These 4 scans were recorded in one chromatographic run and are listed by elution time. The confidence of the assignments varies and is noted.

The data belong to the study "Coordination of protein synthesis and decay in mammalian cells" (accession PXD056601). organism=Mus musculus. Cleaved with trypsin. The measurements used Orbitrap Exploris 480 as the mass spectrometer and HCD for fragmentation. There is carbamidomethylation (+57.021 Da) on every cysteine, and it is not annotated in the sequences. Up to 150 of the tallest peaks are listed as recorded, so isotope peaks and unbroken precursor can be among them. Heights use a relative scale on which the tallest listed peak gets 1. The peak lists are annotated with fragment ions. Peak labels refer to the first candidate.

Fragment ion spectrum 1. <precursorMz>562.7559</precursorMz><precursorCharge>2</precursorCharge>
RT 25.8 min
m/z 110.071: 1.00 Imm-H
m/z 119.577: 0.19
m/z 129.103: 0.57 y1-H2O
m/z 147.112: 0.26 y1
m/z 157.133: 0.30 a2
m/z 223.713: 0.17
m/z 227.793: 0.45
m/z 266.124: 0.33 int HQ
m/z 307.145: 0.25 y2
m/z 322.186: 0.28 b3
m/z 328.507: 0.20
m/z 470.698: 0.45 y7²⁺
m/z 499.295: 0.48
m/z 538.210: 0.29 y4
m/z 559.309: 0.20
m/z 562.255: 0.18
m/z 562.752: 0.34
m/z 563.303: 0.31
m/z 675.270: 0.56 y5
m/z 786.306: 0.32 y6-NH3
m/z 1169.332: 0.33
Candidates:
* ALHQHCACK (fairly confident)
Modified residues: only the fixed ones | Protein match: Protein DOP1A (Dop1a, Q8BL99) | Protein's organism: Mus musculus

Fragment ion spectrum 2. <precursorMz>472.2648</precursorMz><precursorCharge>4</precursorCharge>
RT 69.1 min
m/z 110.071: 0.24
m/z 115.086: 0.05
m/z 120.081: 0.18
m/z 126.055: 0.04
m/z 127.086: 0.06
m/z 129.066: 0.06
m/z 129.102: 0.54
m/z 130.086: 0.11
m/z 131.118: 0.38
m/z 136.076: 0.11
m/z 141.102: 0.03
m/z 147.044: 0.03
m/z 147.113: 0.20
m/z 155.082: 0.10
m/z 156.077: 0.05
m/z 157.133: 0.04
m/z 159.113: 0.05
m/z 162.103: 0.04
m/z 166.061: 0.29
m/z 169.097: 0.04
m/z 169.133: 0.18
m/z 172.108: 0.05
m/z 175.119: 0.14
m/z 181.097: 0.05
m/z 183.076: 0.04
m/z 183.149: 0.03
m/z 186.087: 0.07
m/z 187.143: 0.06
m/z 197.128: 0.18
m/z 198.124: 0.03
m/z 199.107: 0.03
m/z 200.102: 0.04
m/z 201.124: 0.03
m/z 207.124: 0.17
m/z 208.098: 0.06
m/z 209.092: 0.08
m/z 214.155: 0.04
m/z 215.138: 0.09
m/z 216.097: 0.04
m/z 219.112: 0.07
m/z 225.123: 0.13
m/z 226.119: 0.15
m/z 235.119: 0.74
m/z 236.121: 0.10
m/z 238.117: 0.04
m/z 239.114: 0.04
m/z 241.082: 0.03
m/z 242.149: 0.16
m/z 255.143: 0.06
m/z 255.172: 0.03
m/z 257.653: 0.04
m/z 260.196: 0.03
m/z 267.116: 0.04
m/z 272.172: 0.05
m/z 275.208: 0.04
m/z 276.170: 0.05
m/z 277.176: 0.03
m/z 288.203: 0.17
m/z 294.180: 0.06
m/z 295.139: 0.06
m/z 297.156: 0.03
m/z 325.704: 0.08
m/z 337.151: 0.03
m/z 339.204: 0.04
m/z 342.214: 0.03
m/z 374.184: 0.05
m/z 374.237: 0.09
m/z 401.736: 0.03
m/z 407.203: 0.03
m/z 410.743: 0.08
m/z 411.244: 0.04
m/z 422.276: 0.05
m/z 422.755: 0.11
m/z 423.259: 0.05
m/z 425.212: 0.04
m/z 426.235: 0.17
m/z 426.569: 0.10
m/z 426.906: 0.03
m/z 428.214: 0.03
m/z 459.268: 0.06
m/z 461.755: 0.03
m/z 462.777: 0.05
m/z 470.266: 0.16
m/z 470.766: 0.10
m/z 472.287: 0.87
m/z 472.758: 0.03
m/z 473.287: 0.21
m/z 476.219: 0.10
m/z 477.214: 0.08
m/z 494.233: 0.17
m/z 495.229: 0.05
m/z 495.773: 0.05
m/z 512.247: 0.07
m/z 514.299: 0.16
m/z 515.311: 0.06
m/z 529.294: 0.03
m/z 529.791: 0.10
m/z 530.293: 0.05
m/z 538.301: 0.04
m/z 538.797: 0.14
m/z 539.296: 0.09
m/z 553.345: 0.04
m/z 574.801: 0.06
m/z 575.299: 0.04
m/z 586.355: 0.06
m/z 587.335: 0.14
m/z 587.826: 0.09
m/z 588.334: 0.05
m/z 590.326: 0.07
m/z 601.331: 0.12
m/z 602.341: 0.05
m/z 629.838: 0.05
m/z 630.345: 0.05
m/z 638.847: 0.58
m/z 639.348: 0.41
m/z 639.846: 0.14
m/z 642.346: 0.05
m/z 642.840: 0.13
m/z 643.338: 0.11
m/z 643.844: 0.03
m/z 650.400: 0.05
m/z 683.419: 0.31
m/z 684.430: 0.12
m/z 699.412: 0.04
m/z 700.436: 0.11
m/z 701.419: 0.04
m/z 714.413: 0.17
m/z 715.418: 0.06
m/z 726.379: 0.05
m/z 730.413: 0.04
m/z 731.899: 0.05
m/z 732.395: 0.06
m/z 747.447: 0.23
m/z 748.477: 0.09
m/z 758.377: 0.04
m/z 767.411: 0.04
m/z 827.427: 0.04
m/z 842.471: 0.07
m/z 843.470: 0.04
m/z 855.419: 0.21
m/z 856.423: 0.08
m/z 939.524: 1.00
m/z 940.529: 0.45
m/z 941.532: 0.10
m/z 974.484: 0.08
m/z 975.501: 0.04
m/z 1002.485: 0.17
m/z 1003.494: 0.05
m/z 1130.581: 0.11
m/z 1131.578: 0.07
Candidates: unknown
Some peaks fit a peptide that may have been co-isolated: LQPHPQLSPEIR (3+, m/z 472.26): 175.12 y1, 242.15 b2, 288.20 y2, 339.20 b3, 514.30 y4, 601.33 y5, 714.41 y6, 842.47 y7, 939.52 y8

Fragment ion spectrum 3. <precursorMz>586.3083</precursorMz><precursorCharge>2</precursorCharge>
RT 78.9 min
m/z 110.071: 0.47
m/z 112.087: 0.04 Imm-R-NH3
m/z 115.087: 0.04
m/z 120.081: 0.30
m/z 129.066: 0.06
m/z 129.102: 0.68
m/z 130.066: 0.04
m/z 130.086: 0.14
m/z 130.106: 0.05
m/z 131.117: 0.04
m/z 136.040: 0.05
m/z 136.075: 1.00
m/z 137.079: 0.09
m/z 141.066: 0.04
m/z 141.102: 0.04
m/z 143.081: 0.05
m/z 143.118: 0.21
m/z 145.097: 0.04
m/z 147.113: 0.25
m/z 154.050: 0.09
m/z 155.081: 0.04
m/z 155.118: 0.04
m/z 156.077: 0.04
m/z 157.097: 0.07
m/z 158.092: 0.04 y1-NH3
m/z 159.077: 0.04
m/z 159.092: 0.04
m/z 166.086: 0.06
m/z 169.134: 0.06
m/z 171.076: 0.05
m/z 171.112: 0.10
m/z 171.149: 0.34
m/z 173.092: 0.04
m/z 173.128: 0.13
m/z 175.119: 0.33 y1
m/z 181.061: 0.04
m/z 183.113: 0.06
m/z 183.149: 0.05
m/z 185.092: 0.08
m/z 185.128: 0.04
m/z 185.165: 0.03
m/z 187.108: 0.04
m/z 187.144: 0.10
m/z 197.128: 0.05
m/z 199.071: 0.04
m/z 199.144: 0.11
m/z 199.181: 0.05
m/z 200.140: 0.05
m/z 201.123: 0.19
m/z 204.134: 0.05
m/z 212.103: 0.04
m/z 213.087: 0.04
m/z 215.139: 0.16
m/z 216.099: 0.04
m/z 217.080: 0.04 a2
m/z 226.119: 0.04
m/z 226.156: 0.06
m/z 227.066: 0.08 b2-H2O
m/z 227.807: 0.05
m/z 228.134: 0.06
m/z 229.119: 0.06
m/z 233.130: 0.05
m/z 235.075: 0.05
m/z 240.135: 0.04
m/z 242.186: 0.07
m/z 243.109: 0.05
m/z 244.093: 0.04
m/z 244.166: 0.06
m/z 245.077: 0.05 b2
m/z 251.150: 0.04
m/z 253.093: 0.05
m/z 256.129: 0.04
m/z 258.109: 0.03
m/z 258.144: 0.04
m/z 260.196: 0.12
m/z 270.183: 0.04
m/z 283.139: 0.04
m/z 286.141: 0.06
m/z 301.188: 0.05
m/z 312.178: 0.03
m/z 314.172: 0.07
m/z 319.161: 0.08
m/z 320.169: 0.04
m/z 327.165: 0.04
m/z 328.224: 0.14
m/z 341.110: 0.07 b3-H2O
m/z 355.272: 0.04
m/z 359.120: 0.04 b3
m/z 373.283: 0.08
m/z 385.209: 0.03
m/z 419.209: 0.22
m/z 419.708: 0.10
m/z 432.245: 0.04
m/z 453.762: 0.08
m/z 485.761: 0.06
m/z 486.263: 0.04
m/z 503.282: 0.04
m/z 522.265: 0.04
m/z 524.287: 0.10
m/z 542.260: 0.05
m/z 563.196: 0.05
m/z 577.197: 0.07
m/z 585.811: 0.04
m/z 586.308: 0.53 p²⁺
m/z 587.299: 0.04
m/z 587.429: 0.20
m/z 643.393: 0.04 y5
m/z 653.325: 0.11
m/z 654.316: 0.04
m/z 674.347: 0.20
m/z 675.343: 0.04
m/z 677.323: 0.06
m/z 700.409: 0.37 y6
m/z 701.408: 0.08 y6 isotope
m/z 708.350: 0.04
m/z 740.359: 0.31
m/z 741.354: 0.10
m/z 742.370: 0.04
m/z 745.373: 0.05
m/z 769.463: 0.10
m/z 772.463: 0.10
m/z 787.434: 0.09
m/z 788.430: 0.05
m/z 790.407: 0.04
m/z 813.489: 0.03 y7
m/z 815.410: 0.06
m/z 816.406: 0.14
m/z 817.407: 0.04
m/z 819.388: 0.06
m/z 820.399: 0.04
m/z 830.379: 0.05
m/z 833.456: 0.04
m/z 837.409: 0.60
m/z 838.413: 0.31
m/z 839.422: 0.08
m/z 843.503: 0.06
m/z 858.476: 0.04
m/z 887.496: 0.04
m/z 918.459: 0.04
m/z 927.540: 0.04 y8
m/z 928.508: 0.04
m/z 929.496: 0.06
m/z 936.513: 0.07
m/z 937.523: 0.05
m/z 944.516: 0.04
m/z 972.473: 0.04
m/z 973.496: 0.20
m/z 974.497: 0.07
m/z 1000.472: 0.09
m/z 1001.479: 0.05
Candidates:
* EDNIGNQLLR (leaning)
Probably mixed in: VVDALGNAIDGK (2+, m/z 586.32): 147.11 y1, 199.14 b2, 204.13 y2, 314.17 b3, 319.16 y3, 385.21 b4, 432.25 y4, 503.28 y5, 674.35 y7, 787.43 y8, 973.50 y10

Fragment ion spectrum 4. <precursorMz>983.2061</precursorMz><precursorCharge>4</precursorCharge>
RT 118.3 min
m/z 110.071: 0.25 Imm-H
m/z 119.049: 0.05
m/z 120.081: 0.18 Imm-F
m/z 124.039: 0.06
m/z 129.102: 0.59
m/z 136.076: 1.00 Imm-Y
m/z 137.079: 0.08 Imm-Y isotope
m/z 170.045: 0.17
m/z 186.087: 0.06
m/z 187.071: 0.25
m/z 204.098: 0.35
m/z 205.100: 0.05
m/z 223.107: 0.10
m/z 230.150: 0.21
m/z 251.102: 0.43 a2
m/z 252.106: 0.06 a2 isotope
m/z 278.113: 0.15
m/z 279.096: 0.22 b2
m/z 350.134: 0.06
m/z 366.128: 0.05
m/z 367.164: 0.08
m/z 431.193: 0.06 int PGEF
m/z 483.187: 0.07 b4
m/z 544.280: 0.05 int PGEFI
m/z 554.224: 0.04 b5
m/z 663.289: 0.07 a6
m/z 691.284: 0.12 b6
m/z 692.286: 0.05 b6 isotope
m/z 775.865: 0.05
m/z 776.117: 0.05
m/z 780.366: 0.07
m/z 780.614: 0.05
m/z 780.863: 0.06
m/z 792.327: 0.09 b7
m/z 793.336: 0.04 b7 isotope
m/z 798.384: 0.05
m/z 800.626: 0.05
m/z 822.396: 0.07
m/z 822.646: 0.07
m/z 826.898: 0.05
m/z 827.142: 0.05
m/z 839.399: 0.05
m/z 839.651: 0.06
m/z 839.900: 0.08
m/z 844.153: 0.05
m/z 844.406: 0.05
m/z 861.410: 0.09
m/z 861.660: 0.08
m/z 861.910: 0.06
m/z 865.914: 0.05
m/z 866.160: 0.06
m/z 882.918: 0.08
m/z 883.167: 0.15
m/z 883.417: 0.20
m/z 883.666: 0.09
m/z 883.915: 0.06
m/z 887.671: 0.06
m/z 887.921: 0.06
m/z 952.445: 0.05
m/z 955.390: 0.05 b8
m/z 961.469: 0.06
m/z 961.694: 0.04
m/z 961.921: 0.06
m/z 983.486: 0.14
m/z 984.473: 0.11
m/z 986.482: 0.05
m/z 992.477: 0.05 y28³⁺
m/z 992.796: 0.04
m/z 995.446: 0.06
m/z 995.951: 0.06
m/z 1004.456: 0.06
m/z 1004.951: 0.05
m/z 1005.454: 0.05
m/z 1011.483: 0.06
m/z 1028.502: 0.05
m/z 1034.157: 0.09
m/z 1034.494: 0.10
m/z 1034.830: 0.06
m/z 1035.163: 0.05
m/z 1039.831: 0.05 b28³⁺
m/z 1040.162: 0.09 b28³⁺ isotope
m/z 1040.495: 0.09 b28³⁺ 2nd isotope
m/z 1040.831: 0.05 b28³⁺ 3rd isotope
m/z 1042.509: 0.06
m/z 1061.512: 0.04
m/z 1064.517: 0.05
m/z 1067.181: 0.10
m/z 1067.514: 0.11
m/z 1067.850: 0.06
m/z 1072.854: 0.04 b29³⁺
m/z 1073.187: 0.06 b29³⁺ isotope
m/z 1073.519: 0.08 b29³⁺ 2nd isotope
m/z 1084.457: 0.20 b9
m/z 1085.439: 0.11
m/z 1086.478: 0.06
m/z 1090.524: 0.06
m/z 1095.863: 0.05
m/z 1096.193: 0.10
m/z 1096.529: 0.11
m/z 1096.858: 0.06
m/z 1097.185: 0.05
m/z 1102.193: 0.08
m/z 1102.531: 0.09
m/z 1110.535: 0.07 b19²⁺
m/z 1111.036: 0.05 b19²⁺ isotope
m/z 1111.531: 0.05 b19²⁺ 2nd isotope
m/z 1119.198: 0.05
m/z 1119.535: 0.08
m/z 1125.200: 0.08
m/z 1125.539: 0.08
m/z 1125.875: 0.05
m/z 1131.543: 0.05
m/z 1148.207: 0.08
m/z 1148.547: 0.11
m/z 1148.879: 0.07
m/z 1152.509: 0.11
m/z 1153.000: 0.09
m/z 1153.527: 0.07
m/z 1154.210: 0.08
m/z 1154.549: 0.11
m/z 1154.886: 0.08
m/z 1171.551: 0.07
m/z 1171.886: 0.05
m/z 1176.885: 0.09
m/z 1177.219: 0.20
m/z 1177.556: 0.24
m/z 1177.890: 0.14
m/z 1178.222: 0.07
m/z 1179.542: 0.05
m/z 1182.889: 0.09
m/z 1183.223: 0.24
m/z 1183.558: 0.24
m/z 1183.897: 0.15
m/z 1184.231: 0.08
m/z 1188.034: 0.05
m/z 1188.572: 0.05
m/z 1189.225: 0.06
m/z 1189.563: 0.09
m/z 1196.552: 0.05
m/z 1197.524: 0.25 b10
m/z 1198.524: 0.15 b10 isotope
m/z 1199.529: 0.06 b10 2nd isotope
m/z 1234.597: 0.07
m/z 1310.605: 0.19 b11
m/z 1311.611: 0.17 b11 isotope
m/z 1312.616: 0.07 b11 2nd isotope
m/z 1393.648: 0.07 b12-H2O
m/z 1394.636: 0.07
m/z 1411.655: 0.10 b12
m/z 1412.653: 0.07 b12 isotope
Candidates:
* DYFGAHTYELLTKPGEFIHTNWTGHGGSVSSSSYIA (fairly confident)
Modified residues: none | Protein match: 6-phosphogluconate dehydrogenase, decarboxylating (Pgd, Q3UAG2) | Protein's organism: Mus musculus